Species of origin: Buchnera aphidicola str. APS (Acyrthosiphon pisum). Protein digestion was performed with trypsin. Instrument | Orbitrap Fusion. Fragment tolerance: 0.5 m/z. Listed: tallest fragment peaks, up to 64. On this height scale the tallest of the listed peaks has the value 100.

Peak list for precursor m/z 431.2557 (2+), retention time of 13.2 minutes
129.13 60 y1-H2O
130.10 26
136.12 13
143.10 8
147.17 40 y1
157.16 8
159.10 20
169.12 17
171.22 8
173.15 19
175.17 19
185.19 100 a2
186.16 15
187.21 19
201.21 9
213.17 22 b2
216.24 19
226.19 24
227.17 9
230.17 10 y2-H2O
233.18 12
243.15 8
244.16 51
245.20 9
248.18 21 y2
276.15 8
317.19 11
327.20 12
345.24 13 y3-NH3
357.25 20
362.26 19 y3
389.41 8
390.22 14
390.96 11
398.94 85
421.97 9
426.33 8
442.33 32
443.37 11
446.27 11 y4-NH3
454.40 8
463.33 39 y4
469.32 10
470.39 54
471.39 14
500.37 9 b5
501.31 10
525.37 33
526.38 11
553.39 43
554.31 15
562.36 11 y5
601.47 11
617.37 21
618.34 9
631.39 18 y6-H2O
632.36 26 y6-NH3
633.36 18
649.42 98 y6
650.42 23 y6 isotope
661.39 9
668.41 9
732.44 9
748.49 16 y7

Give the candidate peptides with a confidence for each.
{"IVSVTNTK": "firm, 99%"}